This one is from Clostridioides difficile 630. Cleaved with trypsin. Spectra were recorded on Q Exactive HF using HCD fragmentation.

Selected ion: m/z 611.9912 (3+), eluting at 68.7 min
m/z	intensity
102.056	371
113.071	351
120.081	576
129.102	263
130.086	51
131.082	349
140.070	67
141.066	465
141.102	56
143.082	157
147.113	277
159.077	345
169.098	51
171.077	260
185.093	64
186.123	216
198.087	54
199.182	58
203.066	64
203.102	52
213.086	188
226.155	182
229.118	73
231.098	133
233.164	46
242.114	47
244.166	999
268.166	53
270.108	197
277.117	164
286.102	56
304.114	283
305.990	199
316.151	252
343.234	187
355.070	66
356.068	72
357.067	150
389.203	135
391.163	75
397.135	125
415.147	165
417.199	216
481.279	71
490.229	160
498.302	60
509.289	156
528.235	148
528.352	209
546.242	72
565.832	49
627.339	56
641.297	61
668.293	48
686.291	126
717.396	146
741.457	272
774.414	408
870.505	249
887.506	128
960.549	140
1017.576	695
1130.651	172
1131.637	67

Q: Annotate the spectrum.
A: E immonium (102.06); F immonium (120.08); y1-18 (129.10); y1-17 (130.09); a2 (131.08); b2-18 (141.07); y1 (147.11); b2 (159.08); int. SD (203.07); int. TE-28 (203.10); int. TE-18 (213.09); y2-18 (226.16); int. DL (229.12); int. TE (231.10); y2 (244.17); b3-18 (270.11); int. FE (277.12); int. TSD-18 (286.10); int. TSD (304.11); int. SDL (316.15); y3 (343.23); int. FEN (391.16); int. TSDL (417.20); int. FENV (490.23); int. NVK[Carbamidomethyl]V (498.30); y8^2 (509.29); y4 (528.35); y9^2 (565.83); b7-18 (686.29); y6 (741.46); y7 (870.51); y8 (1017.58); y9 (1130.65)

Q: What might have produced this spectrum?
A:
#1 GTETSDLIFENVK[Carbamidomethyl]VPK	90%

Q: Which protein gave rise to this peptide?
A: Acyl-CoA dehydrogenase, short-chain specific (acdB, Q188I5), residues 204 to 219.

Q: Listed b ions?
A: b2.